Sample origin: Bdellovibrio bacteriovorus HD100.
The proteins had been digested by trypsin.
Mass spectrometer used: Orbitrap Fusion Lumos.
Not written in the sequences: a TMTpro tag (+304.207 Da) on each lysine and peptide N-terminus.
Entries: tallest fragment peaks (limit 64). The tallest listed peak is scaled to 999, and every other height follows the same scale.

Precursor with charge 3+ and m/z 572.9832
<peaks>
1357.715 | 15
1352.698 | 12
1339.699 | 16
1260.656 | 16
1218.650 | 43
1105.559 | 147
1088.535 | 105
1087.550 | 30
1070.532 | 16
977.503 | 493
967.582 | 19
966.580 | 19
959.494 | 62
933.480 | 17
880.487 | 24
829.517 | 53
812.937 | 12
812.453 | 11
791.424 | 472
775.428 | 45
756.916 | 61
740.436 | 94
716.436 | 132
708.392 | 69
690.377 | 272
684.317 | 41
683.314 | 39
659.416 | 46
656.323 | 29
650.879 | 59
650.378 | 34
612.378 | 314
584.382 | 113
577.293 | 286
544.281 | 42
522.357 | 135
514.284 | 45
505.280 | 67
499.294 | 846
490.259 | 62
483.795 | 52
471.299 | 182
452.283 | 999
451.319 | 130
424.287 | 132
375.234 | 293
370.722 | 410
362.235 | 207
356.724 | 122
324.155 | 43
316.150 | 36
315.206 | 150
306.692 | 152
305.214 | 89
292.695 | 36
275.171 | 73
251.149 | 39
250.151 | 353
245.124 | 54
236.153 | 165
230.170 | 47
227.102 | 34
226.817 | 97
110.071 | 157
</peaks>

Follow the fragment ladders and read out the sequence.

From precursor m/z 572.9832 and charge 3+, the neutral mass comes to 1715.928 Da.

y ladder, starting at 19.018 for water plus a proton, read from the C-terminus:
y ion 375.234: +356.216 = an unresolved gap
y ion 490.259: +115.025 = D
y ion 577.293: +87.034 = S
y ion 690.377: +113.084 = L/I
y ion 791.424: +101.047 = T
y ion 977.503: +186.079 = W
y ion 1105.559: +128.056 = Q
y ion 1218.650: +113.091 = L/I
Gap from the last y ion to MH+: 498.29 = a gap that fits G + H, after taking off the terminal +304.21 (order open)

With a proton (1.007) as the starting point, the b ladder from the N-terminus reads:
b1 362.235: +361.228 = G with the terminal +304.21
b2 499.294: +137.059 = H
b3 612.378: +113.084 = L/I
b4 740.436: +128.058 = Q

Combined: GHLQWTLSD[gap 356.216]. These steps give only the mass of each gap. I and L are not distinguished.

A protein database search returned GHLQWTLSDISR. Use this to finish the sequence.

ISR weighs 356.217, for the gap of 356.216.
The whole peptide comes to 1715.928 Da, against 1715.928 measured.

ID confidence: high
Peak identities: 375.234 y3, 490.259 y4, 577.293 y5, 690.377 y6, 791.424 y7, 977.503 y8, 1105.559 y9, 1218.650 y10, 362.235 b1, 499.294 b2, 250.151 b2^2, 612.378 b3, 306.692 b3^2, 740.436 b4, 370.722 b4^2, 514.284 b6^2, 245.124 y2-17, 959.494 y8-18, 1087.550 y9-18, 1088.535 y9-17, 544.281 y9-18^2, 505.280 b6-18^2, 471.299 a2, 584.382 a3, 251.149 int HL, 316.150 int LSD, 110.071 imm(H), 305.214 intact tag